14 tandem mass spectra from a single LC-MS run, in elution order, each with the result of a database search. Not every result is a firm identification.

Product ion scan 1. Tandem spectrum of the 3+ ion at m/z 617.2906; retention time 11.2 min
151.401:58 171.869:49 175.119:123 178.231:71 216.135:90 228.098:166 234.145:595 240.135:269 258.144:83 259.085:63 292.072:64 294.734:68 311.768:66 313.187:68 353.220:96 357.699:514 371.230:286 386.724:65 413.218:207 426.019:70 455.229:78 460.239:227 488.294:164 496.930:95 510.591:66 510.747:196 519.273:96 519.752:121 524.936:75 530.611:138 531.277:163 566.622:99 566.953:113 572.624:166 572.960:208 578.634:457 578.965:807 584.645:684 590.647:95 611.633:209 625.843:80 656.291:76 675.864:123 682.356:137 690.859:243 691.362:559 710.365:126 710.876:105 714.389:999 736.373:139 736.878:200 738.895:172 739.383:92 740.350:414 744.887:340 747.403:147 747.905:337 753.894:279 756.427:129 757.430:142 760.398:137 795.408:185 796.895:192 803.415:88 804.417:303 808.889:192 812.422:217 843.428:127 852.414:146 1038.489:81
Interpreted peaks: {"y6": 714.389, "y6^2": 357.699, "y14-H3PO4^2": 804.417, "y13-H3PO4^2": 753.894, "y7-H2O^2": 413.218, "b3-H2O": 228.098, "y4": 488.294, "y7": 843.428, "y1": 175.119, "y11^2": 675.864, "b10-H3PO4^2": 519.752, "b10-H3PO4": 1038.489, "b9-H3PO4^2": 455.229}
Interpretation: GSTSS(ph)TRLHEPEKNAR
Confidence: 80%
Alternative assignments: GSTS(ph)STRLHEPEKNAR 15%

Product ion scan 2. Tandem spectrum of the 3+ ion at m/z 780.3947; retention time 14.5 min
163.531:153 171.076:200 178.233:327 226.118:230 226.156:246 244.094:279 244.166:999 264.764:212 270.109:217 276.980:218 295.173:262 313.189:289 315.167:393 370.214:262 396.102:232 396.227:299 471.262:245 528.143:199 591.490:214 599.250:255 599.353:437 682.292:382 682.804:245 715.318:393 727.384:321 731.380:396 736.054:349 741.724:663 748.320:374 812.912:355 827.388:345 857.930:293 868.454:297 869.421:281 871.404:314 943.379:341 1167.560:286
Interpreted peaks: {"y2": 244.166, "b6": 599.353, "b3": 315.167, "y3-H3PO4": 313.189, "int(ADG)": 244.094, "y2-H2O": 226.156, "b5": 471.262}
Interpretation: KADGVKPQTNSTKNSSAITS(ph)PK
Confidence: 85%
Modifications: phosphorylation on S20; Monoisotopic mass: 2338.1530 Da; Matched intensity: 24%; Cleavages seen: 4 of 21; Protein: Calcium/calmodulin-dependent protein kinase type II subunit beta (Camk2b, P28652); Protein positions: 348-369; Organism: Mus musculus

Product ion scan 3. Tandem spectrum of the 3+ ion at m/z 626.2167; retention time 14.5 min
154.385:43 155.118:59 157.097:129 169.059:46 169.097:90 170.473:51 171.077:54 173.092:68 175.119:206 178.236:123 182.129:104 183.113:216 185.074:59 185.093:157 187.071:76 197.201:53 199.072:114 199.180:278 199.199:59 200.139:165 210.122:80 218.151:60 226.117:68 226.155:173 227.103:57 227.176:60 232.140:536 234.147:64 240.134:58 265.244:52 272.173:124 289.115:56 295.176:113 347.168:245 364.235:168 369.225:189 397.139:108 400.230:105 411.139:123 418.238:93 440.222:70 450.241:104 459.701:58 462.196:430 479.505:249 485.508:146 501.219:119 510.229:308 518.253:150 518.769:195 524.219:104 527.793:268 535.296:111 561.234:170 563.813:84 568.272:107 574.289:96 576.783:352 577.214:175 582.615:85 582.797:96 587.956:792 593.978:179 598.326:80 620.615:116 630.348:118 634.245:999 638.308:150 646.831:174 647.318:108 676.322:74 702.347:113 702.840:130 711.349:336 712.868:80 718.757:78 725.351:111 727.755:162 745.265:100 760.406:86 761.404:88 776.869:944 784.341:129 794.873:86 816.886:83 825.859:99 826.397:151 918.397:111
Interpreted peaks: {"y6": 634.245, "y2": 232.140, "y4": 462.196, "a2": 199.180, "y3": 347.168, "y1": 175.119, "b3": 364.235, "b6-H2O": 647.318, "b2": 227.176, "y5^2": 289.115}
Interpretation: LIHGEDS(ph)DS(ph)EGDDDGR
Confidence: 99%
Modifications: phosphorylation on S7 and phosphorylation on S9; Monoisotopic mass: 1875.6197 Da; Matched intensity: 22%; Cleavages seen: 8 of 15; Protein: (E3-independent) E2 ubiquitin-conjugating enzyme UBE2O (Ube2o, Q6ZPJ3); Protein positions: 76-91; Organism: Mus musculus

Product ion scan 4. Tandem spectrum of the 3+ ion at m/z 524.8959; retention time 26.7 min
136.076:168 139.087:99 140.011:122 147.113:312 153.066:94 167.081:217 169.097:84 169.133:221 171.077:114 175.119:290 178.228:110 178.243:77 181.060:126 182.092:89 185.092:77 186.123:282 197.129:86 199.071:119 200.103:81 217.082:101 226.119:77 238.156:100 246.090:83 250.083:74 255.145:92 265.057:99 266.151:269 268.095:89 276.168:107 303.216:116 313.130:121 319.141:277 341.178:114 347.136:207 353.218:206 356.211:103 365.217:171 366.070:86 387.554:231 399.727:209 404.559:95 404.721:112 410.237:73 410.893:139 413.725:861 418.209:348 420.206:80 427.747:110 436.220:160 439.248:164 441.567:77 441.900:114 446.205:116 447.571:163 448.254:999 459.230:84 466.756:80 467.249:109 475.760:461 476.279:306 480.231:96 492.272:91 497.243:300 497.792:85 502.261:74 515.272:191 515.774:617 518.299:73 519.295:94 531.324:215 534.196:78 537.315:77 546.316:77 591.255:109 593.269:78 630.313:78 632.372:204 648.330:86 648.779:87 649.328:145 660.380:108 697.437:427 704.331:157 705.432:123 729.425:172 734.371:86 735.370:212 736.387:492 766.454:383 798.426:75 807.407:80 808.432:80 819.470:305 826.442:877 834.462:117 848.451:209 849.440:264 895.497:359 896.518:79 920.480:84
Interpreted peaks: {"y8-H3PO4^2": 448.254, "y8-H3PO4": 895.497, "y1": 147.113, "y8^2": 497.243, "y4": 531.324, "y7-H3PO4^2": 399.727, "y5": 632.372, "y6": 729.425, "y6^2": 365.217, "b2-H2O": 199.071, "y2": 303.216, "y6-H2O^2": 356.211, "b2": 217.082, "b3-H2O": 366.070, "y9-H3PO4^2": 497.792, "y10-H3PO4^2": 546.316}
Interpretation: ESS(ph)PVPS(ph)PTLDRK
Confidence: 90%
Alternative assignments: ES(ph)SPVPS(ph)PTLDRK 5%
Modifications: phosphorylation on S3 and phosphorylation on S7; Monoisotopic mass: 1571.6634 Da; Matched intensity: 20%; Cleavages seen: 7 of 12; Protein: Spectrin beta chain, non-erythrocytic 1 (Sptbn1, Q62261); Protein positions: 2162-2174; Organism: Mus musculus

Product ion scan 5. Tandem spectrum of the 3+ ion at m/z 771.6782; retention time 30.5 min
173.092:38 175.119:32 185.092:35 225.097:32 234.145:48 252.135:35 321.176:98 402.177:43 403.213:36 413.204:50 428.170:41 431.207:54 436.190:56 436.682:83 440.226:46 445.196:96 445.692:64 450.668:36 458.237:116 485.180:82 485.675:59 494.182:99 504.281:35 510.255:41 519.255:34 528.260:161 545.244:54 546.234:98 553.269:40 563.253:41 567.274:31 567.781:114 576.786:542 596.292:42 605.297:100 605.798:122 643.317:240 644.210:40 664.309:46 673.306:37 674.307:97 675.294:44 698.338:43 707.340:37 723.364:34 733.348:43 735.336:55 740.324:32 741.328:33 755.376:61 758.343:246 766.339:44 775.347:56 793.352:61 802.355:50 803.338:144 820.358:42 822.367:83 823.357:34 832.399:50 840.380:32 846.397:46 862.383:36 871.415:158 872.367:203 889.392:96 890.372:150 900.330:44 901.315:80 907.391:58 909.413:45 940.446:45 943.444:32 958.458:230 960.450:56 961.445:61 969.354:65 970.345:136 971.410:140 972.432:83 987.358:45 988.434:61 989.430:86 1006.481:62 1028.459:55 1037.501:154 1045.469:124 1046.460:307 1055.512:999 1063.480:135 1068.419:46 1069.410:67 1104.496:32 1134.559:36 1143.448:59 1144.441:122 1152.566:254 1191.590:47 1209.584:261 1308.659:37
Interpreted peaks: {"y10": 1055.512, "y11^2": 576.786, "y12": 1209.584, "y11": 1152.566, "y7": 758.343, "y6": 643.317, "y9": 958.458, "y10^2": 528.260, "y10-H2O": 1037.501, "b10-H3PO4": 1063.480, "y12^2 iso1": 605.798, "b10-NH3": 1144.441, "y4": 458.237, "y11-H2O^2": 567.781, "y12^2": 605.297, "b8-H2O^2": 494.182, "y3": 321.176, "b7-NH3": 901.315, "b10-H2O": 1143.448, "b8-H3PO4": 907.391, "int(PSLD)": 413.204, "y2": 234.145, "y4-H2O": 440.226, "y9-H2O": 940.446, "b8-H2O": 987.358, "b7-H2O": 900.330, "b7-H3PO4": 820.358, "y12-H2O^2": 596.292, "b5-H3PO4": 563.253, "int(PPSLD)": 510.255, "b5-NH3": 644.210, "y13": 1308.659, "y11-H2O": 1134.559, "b7-H2O^2": 450.668, "int(GPP)": 252.135, "int(PS)": 185.092, "y10-H2O^2": 519.255, "int(HS)": 225.097, "int(PPSLDG)": 567.274}
Interpretation: QLS(ph)HDQESVGPPSLDGQHSSK
Confidence: 99%
Modifications: phosphorylation on S3; Monoisotopic mass: 2312.0070 Da; Matched intensity: 54%; Cleavages seen: 10 of 20; Protein: Rho GTPase-activating protein 21 (Arhgap21, Q6DFV3); Protein positions: 849-869; Organism: Mus musculus

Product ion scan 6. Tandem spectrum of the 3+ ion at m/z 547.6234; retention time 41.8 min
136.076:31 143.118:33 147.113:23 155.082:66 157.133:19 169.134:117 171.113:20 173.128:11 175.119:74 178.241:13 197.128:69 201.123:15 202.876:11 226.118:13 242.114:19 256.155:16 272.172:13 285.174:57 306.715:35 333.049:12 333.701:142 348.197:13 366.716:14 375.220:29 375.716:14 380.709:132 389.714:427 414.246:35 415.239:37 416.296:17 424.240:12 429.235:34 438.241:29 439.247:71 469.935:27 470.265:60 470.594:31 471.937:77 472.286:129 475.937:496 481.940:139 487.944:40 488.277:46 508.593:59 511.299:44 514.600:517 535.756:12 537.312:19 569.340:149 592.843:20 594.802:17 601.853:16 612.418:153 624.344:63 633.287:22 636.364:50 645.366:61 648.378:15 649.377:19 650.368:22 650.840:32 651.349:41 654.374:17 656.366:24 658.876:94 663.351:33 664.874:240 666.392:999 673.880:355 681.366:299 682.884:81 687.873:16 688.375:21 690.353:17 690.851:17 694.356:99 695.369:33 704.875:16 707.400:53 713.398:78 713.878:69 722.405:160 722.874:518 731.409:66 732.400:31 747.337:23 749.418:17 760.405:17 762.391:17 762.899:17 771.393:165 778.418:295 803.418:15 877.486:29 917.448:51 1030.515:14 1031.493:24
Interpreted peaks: {"y6": 666.392, "y13^2": 722.874, "y14^3": 514.600, "y13-H3PO4^2": 673.880, "y14^2": 771.393, "y14-H3PO4^2": 722.405, "y5": 569.340, "y6^2": 333.701, "y4": 472.286, "a2": 169.134, "y12^2": 694.356, "y1": 175.119, "b9-H3PO4^2": 439.247, "b2": 197.128, "int(PG)": 155.082, "y12-H3PO4^2": 645.366, "y5^2": 285.174, "int(PGSLR)": 511.299, "int(GSLR)": 414.246, "y11^2": 650.840, "y7-H3PO4^2": 375.220, "b9-H3PO4": 877.486, "y9": 1031.493, "int(PGS)": 242.114, "y14-H2O^2 iso1": 762.899, "y7-H3PO4": 749.418, "b13^2 iso1": 690.851, "b13^2": 690.353, "y14-H2O^2": 762.391, "y11-H3PO4^2": 601.853, "int(SL)": 201.123, "y6-H2O": 648.378, "int(SL-CO)": 173.128}
Interpretation: VPGSLRPST(ph)PPPLSR
Confidence: 85%
Alternative assignments: VPGSLRPS(ph)TPPPLSR 15%
Modifications: phosphorylation on T9; Monoisotopic mass: 1639.8447 Da; Matched intensity: 51%; Cleavages seen: 10 of 14
Apparently also in the isolation window: AVFKGGQDNIPVLKR, charge 3, m/z 547.99; its peaks: b2 171.113, y3 416.296, y5 612.418, b7 688.375, b9 917.448

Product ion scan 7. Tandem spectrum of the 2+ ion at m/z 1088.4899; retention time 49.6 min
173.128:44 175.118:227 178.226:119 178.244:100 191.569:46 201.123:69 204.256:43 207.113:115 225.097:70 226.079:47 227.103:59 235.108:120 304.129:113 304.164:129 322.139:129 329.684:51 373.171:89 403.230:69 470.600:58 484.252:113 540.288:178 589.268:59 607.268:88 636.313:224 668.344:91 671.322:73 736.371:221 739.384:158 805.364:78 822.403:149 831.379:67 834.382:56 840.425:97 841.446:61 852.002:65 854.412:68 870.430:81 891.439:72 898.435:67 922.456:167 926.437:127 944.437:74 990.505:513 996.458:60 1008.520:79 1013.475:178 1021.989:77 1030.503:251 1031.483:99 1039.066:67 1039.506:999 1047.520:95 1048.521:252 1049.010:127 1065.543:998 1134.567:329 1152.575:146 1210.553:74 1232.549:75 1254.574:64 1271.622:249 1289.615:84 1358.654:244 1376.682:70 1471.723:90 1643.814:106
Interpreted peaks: {"prec-H3PO4^2": 1039.506, "y9": 1065.543, "y10-H3PO4": 1134.567, "y9-NH3": 1048.521, "y11-H3PO4": 1271.622, "y12-H3PO4": 1358.654, "y1": 175.118, "y11-H3PO4^2": 636.313, "y13-H3PO4^2": 736.371, "y4": 540.288, "b10-H3PO4": 1013.475, "y17-H3PO4^2": 922.456, "y6": 739.384, "y15-H3PO4^2": 822.403, "b3": 322.139, "y2": 304.164, "b9-H2O": 926.437, "b2": 235.108, "a2": 207.113, "b3-H2O": 304.129, "y15-H3PO4": 1643.814, "y7": 840.425, "y9-H2O": 1047.520, "y5": 668.344, "y13-H3PO4": 1471.723, "int(SLGD)": 373.171, "b6": 607.268, "y10": 1232.549, "b9": 944.437, "int(SH)": 225.097, "int(SL)": 201.123, "y3": 403.230, "b6-H2O": 589.268, "int(SL-CO)": 173.128}
Interpretation: SFSLGDLSHS(ph)PQTAQHVER
Confidence: 90%
Modifications: phosphorylation on S10; Monoisotopic mass: 2174.9746 Da; Matched intensity: 68%; Cleavages seen: 12 of 18; Protein: Coiled-coil domain-containing protein 177 (Ccdc177, Q3UHB8); Protein positions: 301-319; Organism: Mus musculus

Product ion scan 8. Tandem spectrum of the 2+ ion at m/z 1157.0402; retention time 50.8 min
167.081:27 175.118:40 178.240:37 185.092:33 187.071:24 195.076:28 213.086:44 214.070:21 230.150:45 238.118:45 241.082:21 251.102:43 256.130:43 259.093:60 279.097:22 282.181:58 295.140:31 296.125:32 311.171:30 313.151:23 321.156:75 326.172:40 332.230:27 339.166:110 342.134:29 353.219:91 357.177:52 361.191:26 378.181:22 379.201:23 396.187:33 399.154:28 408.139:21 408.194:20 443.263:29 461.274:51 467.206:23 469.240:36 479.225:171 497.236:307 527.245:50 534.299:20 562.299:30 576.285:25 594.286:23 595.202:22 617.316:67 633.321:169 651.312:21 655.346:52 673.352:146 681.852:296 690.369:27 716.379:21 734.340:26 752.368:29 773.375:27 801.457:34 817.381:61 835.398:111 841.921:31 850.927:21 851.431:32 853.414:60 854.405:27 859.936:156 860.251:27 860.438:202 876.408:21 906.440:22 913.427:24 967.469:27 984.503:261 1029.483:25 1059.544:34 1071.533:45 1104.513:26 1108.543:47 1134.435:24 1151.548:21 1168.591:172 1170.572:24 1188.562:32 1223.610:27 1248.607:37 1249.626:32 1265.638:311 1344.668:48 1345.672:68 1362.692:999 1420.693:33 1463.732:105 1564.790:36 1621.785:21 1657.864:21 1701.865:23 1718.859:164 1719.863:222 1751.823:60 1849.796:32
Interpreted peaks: {"y15": 1362.692, "y14": 1265.638, "b6-H3PO4": 497.236, "y15^2": 681.852, "y11": 984.503, "y19 iso1": 1719.863, "y19^2 iso1": 860.438, "y13": 1168.591, "y14^2": 633.321, "y19": 1718.859, "y19^2": 859.936, "b4-H2O": 339.166, "y16": 1463.732, "y15-NH3": 1345.672, "y6": 617.316, "b10-H3PO4": 853.414, "b4": 357.177, "y15-H2O": 1344.668, "y12": 1071.533, "b3-H2O": 238.118, "b3": 256.130, "y1": 175.118, "y14-NH3": 1248.607, "y17": 1564.790, "b5-H2O": 396.187, "int(SP)": 185.092, "y19-NH3^2": 851.431, "b9-H3PO4": 752.368, "int(SP-H2O)": 167.081, "y11-NH3": 967.469, "y13-NH3^2": 576.285, "y22^2": 1029.483, "b7-H3PO4": 594.286, "y18": 1621.785, "b8-H3PO4": 651.312, "y13-NH3": 1151.548, "y7": 716.379, "y19-H2O^2": 850.927}
Interpretation: ASPTGT(ph)PGTTPPPSPGGGVGGAAWR
Confidence: 90%
Modifications: phosphorylation on T6; Monoisotopic mass: 2312.0587 Da; Matched intensity: 65%; Cleavages seen: 14 of 24; Protein: Serine/threonine-protein kinase BRSK1 (Brsk1, Q5RJI5); Protein positions: 526-550; Organism: Mus musculus

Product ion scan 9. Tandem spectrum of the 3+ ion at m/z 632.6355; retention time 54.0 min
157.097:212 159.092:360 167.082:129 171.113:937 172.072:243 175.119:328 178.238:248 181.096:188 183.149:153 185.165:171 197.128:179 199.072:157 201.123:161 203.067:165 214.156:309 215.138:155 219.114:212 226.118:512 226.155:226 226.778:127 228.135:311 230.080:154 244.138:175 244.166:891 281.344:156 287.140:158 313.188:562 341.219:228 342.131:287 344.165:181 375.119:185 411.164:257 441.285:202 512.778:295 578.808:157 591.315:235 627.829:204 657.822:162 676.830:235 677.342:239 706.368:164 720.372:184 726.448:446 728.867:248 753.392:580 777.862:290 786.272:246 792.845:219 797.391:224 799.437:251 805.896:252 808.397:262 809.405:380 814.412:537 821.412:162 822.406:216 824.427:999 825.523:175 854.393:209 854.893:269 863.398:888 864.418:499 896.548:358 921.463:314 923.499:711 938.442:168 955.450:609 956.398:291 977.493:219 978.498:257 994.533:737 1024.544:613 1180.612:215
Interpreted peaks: {"y7": 824.427, "b2": 171.113, "y2": 244.166, "y16^2": 863.398, "y9": 994.533, "y8": 923.499, "y6": 753.392, "y3-H3PO4": 313.188, "y16-H3PO4^2": 814.412, "y7-H3PO4": 726.448, "imm(W)": 159.092, "y9-H3PO4": 896.548, "b3": 228.135, "y14^2": 777.862, "y16-H2O^2 iso1": 854.893, "y3": 411.164, "y14-H3PO4^2": 728.867, "int(GN)": 172.072, "y12^2": 676.830, "y2-H2O": 226.155, "y10": 1180.612, "y3-H3PO4^2": 157.097, "y16-H2O^2": 854.393, "y4-H3PO4": 441.285, "int(TL-H2O)": 197.128, "y8-H3PO4": 825.523, "int(SD)": 203.067, "int(TL)": 215.138}
Interpretation: AVGNSDGDWAVATLKS(ph)PK
Confidence: 99%
Modifications: phosphorylation on S16; Monoisotopic mass: 1894.8826 Da; Matched intensity: 51%; Cleavages seen: 11 of 17; Protein: Protein shisa-9 (Shisa9, Q9CZN4); Protein positions: 281-298; Organism: Mus musculus

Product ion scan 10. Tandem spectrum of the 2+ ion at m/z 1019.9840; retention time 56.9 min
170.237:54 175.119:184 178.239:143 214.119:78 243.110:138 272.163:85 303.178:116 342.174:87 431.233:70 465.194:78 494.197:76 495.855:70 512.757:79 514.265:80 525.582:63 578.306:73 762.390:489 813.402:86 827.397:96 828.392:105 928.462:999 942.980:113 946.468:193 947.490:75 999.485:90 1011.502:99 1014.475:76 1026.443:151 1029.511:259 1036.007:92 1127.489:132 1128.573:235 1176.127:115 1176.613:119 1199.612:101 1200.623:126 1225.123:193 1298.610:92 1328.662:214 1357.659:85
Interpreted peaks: {"y8-H3PO4": 928.462, "y6": 762.390, "y9-H3PO4": 1029.511, "y10-H3PO4": 1128.573, "y12-H3PO4": 1328.662, "y1": 175.119, "y8": 1026.443, "int(NQ)": 243.110, "y9": 1127.489, "y11-H3PO4 iso1": 1200.623, "y2": 303.178, "y11-H3PO4": 1199.612, "b3": 342.174, "b8": 813.402, "int(SAL)": 272.163, "b2": 214.119, "y4": 578.306, "y3": 431.233}
Interpretation: VNQSALEAVTPS(ph)PSFQQR
Confidence: 95%
Modifications: phosphorylation on S12; Monoisotopic mass: 2037.9521 Da; Matched intensity: 62%; Cleavages seen: 10 of 17; Protein: DCC-interacting protein 13-alpha (Appl1, Q8K3H0); Protein positions: 390-407; Organism: Mus musculus

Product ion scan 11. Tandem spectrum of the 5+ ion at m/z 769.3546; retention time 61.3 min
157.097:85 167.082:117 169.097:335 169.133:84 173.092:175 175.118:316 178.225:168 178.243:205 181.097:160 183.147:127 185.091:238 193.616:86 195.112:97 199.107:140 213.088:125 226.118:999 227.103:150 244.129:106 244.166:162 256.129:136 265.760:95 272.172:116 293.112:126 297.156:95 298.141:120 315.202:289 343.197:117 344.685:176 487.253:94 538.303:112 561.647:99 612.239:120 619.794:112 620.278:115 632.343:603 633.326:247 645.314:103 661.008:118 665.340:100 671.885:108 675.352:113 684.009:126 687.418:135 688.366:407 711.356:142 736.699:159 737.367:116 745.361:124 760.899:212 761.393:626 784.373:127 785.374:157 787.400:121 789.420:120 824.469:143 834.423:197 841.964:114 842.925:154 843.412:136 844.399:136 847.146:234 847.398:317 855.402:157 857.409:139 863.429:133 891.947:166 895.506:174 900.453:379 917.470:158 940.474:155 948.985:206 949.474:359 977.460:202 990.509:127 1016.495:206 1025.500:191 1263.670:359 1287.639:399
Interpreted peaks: {"b3-H2O": 226.118, "y6": 688.366, "y11": 1287.639, "y16^2": 900.453, "y1": 175.118, "a4": 315.202, "y17^2": 948.985, "b10-H2O": 1025.500, "y6^2": 344.685, "b2": 173.092, "y16-NH3^2": 891.947, "y8": 917.470, "y17-NH3^2": 940.474, "y15-H2O^2": 842.925, "y15-NH3^2": 843.412, "y18-H3PO4^2": 990.509, "y14^2": 787.400, "y7": 789.420, "b4": 343.197, "b3": 244.129}
Interpretation: ATAVPDSLC(cam)KT(ph)PEDIST(ph)PPEGTKPC(cam)LQTPVTSER
Confidence: 35%
Alternative assignments: ATAVPDS(ph)LC(cam)KTPEDIST(ph)PPEGTKPC(cam)LQTPVTSER 20%; ATAVPDS(ph)LC(cam)KT(ph)PEDISTPPEGTKPC(cam)LQTPVTSER 10%; ATAVPDSLC(cam)KTPEDIS(ph)T(ph)PPEGTKPC(cam)LQTPVTSER 10%

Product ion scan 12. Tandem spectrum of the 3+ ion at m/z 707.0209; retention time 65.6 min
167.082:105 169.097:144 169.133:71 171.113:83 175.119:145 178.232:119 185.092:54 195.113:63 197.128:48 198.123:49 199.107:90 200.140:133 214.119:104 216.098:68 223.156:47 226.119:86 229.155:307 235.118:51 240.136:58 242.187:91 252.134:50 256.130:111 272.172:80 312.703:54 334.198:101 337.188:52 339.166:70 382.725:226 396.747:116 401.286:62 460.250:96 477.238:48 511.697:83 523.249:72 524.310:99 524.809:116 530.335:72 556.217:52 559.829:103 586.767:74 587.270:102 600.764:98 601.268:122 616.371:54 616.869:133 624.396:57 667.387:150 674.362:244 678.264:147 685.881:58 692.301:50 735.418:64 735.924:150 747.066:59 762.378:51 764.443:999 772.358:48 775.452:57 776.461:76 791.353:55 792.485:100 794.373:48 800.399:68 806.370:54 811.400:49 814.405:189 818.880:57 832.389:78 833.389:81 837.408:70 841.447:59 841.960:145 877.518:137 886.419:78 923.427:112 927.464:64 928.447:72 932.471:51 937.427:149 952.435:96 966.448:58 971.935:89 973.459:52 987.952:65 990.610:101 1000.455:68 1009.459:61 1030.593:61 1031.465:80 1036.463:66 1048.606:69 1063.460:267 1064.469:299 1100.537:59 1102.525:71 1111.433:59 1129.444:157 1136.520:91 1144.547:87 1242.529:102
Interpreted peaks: {"y6": 764.443, "prec-H3PO4^3": 674.362, "y6^2": 382.725, "b11": 1129.444, "y5": 667.387, "y1": 175.119, "y7": 877.518, "b12": 1242.529, "y8": 990.610, "y5^2": 334.198, "b12-H3PO4": 1144.547, "b2-H2O": 226.119, "b11-H3PO4": 1031.465, "y4": 530.335, "y3": 401.286, "b11-H2O": 1111.433, "y11-H3PO4^2": 616.371, "b11-H2O^2": 556.217, "b8-H2O": 772.358}
Interpretation: KDSLGSDSS(ph)TAIIPHELIR
Confidence: 25%
Alternative assignments: KDSLGS(ph)DSSTAIIPHELIR 20%; KDSLGSDS(ph)STAIIPHELIR 20%; KDS(ph)LGSDSSTAIIPHELIR 20%
Protein: Suppressor of fused homolog (Sufu, Q9Z0P7); Protein positions: 344-362; Organism: Mus musculus

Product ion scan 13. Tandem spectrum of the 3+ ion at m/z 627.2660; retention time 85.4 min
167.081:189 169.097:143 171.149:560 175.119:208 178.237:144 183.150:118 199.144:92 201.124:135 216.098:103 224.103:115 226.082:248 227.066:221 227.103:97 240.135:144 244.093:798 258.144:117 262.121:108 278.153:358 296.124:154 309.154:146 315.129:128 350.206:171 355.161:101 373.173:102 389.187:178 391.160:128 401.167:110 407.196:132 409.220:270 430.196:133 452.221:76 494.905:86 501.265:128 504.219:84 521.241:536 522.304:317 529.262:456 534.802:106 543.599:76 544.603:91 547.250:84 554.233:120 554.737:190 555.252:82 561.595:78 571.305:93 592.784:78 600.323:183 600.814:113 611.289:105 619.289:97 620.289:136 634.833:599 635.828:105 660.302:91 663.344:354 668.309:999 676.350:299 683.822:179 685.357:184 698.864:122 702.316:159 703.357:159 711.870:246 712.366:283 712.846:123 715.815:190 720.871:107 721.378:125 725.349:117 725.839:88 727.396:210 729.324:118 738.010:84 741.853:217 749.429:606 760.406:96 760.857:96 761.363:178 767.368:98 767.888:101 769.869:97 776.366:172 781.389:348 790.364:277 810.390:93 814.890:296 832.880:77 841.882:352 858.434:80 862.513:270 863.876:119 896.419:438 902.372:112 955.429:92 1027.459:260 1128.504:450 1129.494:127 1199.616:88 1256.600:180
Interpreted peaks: {"b2": 244.093, "y6": 749.429, "y4": 522.304, "y7": 862.513, "y3": 409.220, "b2-H2O": 226.082, "b2-NH3": 227.066, "y1": 175.119, "y10-H3PO4^2": 600.323, "y11-H3PO4^2": 683.822, "b3": 315.129, "y9-H3PO4^2": 534.802, "a2": 216.098, "y13-H3PO4^2": 769.869}
Interpretation: DQATS(ph)MS(ph)HINLLFSR
Confidence: 95%
Modifications: phosphorylation on S5 and phosphorylation on S7; Monoisotopic mass: 1878.7737 Da; Matched intensity: 19%; Cleavages seen: 7 of 14; Protein: Family with sequence similarity 171, member A1 (Fam171a1, A2ATK9); Protein positions: 354-368; Organism: Mus musculus

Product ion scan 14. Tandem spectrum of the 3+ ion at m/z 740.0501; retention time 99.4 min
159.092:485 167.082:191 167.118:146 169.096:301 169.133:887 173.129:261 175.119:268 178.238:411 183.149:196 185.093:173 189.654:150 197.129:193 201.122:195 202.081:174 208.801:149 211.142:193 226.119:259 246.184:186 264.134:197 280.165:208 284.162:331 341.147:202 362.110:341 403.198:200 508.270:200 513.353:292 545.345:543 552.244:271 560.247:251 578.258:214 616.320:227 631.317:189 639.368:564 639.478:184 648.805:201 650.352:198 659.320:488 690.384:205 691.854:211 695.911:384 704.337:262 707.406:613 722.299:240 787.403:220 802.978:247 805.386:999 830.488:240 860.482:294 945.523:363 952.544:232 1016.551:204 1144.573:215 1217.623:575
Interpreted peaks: {"b7": 805.386, "b7-H3PO4": 707.406, "y10": 1217.623, "y4": 545.345, "b6-H2O": 659.320, "imm(W)": 159.092, "y7": 945.523, "int(PVS)": 284.162, "b5-H2O": 560.247, "y6": 830.488, "b5": 578.258, "b3-H3PO4": 280.165, "y8": 1016.551, "y11-NH3^2": 650.352, "a2": 183.149, "b2": 211.142, "y2": 246.184}
Interpretation: LPS(ph)LSVQPVSNADWVWLVK
Confidence: 95%
Modifications: phosphorylation on S3; Monoisotopic mass: 2217.1235 Da; Matched intensity: 40%; Cleavages seen: 9 of 18; Protein: Brefeldin A-inhibited guanine nucleotide-exchange protein 3 (Arfgef3, Q3UGY8); Protein positions: 1879-1897; Organism: Mus musculus

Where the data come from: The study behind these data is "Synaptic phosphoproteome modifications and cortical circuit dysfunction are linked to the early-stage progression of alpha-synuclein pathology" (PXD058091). The sample under study is from Mus musculus. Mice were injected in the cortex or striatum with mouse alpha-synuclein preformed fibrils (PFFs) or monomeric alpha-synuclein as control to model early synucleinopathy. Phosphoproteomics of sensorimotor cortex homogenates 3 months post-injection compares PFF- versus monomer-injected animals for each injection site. Conditions of this sample: strain: C57; material: sensorimotor cortex homogenate; treatment: alpha-synuclein preformed fibrils; time: 3 months post-injection; extract: phosphopeptide enrichment (PolyMAC). Digested with trypsin. The mass spectrometer used was Orbitrap Fusion Lumos, with HCD as the fragmentation method.